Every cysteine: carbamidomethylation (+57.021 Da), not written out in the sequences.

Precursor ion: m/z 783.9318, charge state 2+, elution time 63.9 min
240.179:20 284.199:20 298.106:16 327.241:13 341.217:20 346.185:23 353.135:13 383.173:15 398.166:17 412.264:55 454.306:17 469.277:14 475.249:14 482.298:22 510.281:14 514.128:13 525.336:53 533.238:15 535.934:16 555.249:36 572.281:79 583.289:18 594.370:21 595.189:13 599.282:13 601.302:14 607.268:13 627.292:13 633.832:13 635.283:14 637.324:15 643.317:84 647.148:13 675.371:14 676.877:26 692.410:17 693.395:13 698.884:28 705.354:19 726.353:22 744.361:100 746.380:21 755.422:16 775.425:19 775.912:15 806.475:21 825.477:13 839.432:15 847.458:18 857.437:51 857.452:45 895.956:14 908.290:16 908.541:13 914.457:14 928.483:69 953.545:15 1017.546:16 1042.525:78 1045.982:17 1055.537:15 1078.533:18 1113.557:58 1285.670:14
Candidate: GLIGLANALTAPEGNR - high
PTMs: none | Mass error: -2.2 ppm | Explained intensity: 55% | Backbone bonds with an ion: 12 of 15
Fragment matches:
ion	m/z
y3+	346.185
y5+	572.281
y6+	643.317
y7+	744.361
y8+	857.452
y9+	928.483
y10+	1042.525
y11+	1113.557
y14++	698.884
y15++	755.422
b3+	284.199
b4+	341.217
b5+	454.306
b6+	525.336
y5-NH3+	555.249
y7-H2O+	726.353
y8-H2O+	839.432
y13-NH3++	633.832
b8-H2O+	692.410
b8-NH3+	693.395
b9-NH3+	806.475
precursor-NH3++	775.425
internal PEGN	398.166

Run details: The digesting enzyme was trypsin. These spectra were measured on Q Exactive.